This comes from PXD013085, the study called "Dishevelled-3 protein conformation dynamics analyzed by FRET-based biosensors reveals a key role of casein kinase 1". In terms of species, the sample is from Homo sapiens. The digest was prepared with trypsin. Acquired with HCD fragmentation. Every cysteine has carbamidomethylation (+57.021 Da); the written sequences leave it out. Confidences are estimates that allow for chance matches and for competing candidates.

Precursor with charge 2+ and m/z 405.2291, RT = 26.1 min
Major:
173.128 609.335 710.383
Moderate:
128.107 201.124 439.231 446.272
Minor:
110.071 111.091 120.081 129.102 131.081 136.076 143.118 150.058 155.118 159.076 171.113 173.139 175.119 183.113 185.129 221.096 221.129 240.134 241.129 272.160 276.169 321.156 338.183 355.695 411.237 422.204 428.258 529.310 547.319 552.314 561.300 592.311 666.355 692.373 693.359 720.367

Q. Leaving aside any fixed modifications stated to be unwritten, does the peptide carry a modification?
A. Modifications to report: none.

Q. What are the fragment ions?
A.
y1: 175.12
y2: 276.17
y3: 439.23
y5: 609.34
b2: 201.12
b3: 272.16
y3-NH3: 422.20
y5-NH3: 592.31
b2-H2O: 183.11
a2: 173.13
int(AV-CO): 143.12
int(AV): 171.11
int(IA): 185.13
immonium Y: 136.08

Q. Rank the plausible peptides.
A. SIAVYTR
Confidence: 95%
Other candidates: -

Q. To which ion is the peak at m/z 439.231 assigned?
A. m/z 439.231: y3, the last 3 residues (YTR), charge 1+.

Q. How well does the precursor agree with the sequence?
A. Compared with the calculated m/z (405.2294), the error amounts to -0.8 ppm.